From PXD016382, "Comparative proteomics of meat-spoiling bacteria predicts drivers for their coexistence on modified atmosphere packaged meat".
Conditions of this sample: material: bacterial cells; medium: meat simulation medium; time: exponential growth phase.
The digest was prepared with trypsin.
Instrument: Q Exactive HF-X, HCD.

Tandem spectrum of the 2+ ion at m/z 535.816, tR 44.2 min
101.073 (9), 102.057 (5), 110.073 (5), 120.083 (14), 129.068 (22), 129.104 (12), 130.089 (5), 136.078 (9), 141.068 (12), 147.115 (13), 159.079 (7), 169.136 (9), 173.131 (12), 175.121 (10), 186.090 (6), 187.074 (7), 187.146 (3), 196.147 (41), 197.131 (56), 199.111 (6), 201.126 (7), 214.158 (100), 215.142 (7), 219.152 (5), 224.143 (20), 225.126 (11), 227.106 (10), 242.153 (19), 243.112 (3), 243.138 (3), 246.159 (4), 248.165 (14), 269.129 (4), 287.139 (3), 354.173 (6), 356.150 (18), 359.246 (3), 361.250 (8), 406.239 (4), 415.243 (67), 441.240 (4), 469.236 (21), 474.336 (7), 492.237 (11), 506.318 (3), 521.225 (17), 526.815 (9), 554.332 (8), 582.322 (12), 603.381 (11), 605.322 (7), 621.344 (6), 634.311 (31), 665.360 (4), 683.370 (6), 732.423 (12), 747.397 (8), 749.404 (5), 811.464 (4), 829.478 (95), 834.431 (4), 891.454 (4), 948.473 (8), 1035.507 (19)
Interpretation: QIPEELLTK
Certainty: almost certain
Modifications: none; Monoisotopic mass: 1069.6019 Da; Explained intensity: 63%; Cleavages seen: 7 of 8; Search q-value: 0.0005; Neutral mass: 1069.617 Da; Residues whose order the peaks leave open: Q1-I2
Assignments: {"y1 +K": 147.115, "y2 +T": 248.165, "y3 +L": 361.250, "y4 +L": 474.336, "y5 +E": 603.381, "y6 +E": 732.423, "y7 +P": 829.478, "y7^2": 415.243, "b2 +QI": 242.153, "y1-18": 129.104, "y1-17": 130.089, "y7-18": 811.464, "y7-18^2": 406.239, "b2-18": 224.143, "b2-17": 225.126, "a1": 101.073, "a2": 214.158, "p-18^2": 526.815, "LT-28 internal": 187.146, "LT-18 internal": 197.131, "PE-28 internal": 199.111, "LT internal": 215.142, "PE internal": 227.106, "EL internal": 243.138, "PEE internal": 356.150, "IPEE internal": 469.236, "PEELL internal": 582.322, "PEELLT internal": 683.370, "imm E": 102.057}